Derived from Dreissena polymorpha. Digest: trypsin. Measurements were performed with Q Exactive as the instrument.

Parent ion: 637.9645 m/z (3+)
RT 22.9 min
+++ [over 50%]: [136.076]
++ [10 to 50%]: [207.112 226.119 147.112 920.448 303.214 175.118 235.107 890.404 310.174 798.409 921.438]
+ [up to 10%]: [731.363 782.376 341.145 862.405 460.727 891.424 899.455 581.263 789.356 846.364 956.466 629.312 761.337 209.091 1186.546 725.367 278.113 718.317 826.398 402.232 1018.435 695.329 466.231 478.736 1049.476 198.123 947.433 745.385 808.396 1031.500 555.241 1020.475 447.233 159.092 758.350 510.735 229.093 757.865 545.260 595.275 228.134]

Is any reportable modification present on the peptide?
Negative.

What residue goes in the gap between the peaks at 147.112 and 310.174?
Delta = 163.062; match: tyrosine (Y) (residue mass 163.063).

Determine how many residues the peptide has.
16 residues.

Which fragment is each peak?
147.112: y1 +K, 310.174: y2 +Y, 695.329: y6, 920.448: y8 +PQ, 460.727: y8++, 1049.476: y9 +E, 1186.546: y10 +H, 757.865: y13++ +AKE, 235.107: b2 +YA, 545.260: b9++, 846.364: b7-NH3, 207.112: a2, 198.123: int(PQ-CO), 226.119: int(PQ), 136.076: Y immonium

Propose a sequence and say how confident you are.
YAYAKEHEPQNAEAYK
Posterior probability: 99%

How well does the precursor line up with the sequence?
Error -4.3 ppm vs. calculated m/z 637.9672.

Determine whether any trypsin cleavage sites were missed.
1 in total, after K5.

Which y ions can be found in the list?
y1, y2, y6, y8, y9, y10 and y13.